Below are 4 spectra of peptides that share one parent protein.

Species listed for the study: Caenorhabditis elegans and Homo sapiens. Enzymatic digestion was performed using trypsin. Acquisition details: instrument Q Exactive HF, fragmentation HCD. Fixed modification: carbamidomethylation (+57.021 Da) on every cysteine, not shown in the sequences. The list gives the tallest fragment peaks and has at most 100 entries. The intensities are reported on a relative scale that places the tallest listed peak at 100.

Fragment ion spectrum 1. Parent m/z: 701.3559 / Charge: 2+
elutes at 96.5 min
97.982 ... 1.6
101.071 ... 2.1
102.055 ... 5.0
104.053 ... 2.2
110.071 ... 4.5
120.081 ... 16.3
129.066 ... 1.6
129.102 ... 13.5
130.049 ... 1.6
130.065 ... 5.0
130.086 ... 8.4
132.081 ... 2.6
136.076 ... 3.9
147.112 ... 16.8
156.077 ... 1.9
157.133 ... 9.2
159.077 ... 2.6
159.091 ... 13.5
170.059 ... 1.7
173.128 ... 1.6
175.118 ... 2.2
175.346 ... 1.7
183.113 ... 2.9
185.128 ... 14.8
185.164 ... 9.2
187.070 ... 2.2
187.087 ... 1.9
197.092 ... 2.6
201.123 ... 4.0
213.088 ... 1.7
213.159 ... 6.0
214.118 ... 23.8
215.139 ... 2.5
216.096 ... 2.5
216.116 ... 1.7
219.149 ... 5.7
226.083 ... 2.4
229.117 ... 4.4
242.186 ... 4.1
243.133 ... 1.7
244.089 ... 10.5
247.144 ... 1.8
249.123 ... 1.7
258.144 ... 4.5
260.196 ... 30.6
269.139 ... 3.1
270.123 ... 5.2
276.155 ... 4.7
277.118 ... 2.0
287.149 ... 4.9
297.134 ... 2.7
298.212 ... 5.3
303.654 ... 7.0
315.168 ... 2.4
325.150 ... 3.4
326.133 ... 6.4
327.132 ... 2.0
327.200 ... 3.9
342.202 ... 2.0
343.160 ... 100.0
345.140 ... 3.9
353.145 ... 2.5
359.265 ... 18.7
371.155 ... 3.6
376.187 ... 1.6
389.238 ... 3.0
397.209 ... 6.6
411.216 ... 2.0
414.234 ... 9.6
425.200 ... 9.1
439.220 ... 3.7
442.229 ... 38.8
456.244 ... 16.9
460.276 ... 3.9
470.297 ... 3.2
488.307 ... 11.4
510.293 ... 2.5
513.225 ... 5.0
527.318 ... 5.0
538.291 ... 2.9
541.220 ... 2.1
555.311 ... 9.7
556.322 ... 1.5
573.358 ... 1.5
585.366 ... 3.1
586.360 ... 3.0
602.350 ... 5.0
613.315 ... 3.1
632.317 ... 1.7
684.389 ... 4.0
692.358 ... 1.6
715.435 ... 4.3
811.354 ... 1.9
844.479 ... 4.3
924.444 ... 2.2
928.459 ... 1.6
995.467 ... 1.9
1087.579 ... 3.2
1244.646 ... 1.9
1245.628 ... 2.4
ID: QWGWEAALAIEK, 90%
Assignments: 101.071 a1 | 102.055 imm(E) | 129.102 y1-H2O | 130.086 y1-NH3 | 147.112 y1 | 159.091 imm(W) | 258.144 y2-H2O | 276.155 y2 | 287.149 a2 | 297.134 b2-H2O | 389.238 y3 | 460.276 y4 | 541.220 b4-NH3 | 573.358 y5 | 692.358 p-H2O++ | 715.435 y7 | 811.354 b7-H2O | 844.479 y8 | 995.467 b9-H2O | 1087.579 y10

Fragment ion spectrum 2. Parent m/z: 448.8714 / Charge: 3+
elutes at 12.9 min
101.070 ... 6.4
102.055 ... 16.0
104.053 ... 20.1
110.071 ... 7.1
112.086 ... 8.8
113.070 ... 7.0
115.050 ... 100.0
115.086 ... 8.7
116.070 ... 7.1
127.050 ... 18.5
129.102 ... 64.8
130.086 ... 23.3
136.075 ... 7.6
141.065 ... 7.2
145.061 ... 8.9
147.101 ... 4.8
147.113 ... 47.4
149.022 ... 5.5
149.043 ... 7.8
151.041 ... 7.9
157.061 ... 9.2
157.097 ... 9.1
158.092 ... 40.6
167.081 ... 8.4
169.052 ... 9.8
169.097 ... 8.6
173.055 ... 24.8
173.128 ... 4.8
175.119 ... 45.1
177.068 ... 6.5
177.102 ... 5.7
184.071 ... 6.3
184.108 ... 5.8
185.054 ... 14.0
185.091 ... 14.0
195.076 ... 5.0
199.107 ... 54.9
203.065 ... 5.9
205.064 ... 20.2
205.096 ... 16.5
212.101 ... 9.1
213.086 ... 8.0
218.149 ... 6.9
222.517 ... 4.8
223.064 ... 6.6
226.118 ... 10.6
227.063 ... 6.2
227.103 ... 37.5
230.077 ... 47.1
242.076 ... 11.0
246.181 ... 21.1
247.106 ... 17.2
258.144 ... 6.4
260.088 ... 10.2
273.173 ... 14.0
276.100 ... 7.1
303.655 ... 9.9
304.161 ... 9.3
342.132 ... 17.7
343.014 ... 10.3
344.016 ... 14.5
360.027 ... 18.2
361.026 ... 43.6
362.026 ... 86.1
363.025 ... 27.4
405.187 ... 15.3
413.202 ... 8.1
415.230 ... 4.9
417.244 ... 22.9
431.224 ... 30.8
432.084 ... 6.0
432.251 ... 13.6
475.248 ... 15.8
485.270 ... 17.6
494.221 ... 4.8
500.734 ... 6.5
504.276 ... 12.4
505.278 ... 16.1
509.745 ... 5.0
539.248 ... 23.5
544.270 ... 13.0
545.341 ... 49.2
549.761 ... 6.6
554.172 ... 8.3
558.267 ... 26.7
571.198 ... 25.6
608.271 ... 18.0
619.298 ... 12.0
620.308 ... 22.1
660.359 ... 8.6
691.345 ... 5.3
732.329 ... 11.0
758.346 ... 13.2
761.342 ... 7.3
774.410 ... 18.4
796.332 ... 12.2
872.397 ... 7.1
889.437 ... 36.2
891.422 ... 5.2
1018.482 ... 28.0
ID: GGDPEDNDIREK, 99%
Assignments: 102.055 imm(E) | 112.086 imm(R-NH3) | 115.050 b2 | 129.102 y1-H2O | 130.086 y1-NH3 | 147.113 y1 | 230.077 b3 | 258.144 y2-H2O | 273.173 y4++ | 342.132 internal DPE | 415.230 y3-NH3 | 432.251 y3 | 500.734 y8-H2O++ | 509.745 y8++ | 545.341 y4 | 549.761 y9-NH3++ | 558.267 y9++ | 571.198 b6 | 774.410 y6 | 889.437 y7 | 1018.482 y8

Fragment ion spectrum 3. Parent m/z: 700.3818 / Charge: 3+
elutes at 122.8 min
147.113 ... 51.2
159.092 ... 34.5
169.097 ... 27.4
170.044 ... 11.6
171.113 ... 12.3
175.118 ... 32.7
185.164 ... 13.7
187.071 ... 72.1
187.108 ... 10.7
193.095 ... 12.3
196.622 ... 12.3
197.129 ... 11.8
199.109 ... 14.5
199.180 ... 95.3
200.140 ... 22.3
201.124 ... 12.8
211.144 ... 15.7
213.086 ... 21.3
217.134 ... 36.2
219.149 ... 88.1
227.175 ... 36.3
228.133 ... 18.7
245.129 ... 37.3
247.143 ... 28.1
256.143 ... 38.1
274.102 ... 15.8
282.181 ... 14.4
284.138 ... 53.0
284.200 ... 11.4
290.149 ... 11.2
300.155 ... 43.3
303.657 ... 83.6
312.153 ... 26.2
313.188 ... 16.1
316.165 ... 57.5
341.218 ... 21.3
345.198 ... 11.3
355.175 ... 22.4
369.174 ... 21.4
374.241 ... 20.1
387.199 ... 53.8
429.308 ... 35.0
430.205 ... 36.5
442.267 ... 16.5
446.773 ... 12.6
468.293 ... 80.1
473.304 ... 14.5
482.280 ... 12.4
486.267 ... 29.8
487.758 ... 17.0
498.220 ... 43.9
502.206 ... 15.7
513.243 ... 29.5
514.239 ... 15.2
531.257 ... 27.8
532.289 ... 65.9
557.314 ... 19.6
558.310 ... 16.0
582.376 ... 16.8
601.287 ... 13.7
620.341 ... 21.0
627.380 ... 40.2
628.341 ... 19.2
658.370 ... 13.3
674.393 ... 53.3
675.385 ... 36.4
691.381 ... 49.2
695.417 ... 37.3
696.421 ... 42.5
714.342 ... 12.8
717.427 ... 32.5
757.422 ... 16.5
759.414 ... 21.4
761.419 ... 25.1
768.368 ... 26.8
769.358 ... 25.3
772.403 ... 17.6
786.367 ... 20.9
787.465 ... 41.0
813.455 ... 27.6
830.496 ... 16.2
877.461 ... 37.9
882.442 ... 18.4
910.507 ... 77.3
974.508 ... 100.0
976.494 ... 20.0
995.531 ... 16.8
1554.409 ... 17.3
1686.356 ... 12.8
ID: LLPAFNTPTGIPWAM(+15.99)VNLK, 99%
Assignments: 147.113 y1 | 159.092 imm(W) | 199.180 a2 | 227.175 b2 | 374.241 y3 | 473.304 y4 | 487.758 y8++ | 620.341 y5 | 627.380 y6-CH4SO | 691.381 y6 | 757.422 b7 | 813.455 y7-CH4SO | 877.461 y7 | 910.507 y8-CH4SO | 974.508 y8 | 995.531 b10-NH3

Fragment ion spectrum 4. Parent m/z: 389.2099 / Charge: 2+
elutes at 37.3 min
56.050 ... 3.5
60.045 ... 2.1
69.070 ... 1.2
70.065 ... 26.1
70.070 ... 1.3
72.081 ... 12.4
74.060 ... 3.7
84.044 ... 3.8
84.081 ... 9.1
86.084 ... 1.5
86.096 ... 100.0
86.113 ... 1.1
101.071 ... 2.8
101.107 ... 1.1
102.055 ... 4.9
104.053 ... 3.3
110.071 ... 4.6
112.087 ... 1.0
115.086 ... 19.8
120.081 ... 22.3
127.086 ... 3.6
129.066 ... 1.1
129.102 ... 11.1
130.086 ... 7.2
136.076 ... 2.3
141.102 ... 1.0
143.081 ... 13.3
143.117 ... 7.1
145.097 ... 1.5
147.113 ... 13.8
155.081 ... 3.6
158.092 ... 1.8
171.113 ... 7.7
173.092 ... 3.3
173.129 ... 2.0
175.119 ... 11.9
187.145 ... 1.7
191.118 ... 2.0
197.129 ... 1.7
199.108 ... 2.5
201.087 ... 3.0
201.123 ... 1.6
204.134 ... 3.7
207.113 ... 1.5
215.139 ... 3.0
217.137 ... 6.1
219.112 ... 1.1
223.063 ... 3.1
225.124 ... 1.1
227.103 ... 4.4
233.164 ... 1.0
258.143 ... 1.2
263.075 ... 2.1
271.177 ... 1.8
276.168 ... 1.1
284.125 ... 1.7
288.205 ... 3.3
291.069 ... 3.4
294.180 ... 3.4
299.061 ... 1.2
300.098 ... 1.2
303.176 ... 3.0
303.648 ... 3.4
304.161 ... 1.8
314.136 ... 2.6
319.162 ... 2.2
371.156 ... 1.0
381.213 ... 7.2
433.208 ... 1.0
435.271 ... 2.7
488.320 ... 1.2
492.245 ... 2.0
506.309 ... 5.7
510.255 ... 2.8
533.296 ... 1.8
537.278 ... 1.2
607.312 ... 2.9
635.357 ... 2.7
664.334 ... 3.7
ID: LGPESFK, 99%
Assignments: 60.045 imm(S) | 70.065 imm(P) | 84.044 imm(E-H2O) | 84.081 imm(K-NH3) | 86.096 imm(L/I) | 101.107 imm(K) | 102.055 imm(E) | 120.081 imm(F) | 127.086 internal GP-CO | 129.102 y1-H2O | 130.086 y1-NH3 | 143.117 a2 | 147.113 y1 | 155.081 internal GP | 171.113 b2 | 199.108 internal PE-CO | 227.103 internal PE | 276.168 y2-H2O | 284.125 internal GPE | 294.180 y2 | 304.161 y5++ | 314.136 internal PES | 371.156 internal GPES | 381.213 y3 | 492.245 y4-H2O | 510.255 y4 | 607.312 y5 | 664.334 y6

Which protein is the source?
Mannosyl-oligosaccharide 1,2-alpha-mannosidase IB (MAN1A2, O60476, Homo sapiens).

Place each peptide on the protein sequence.
GGDPEDNDIREK (169-180), LLPAFNTPTGIPWAMVNLK (298-316), LGPESFK (505-511), QWGWEAALAIEK (552-563).

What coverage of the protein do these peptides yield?
covered=50; length=641 residues; coverage=8%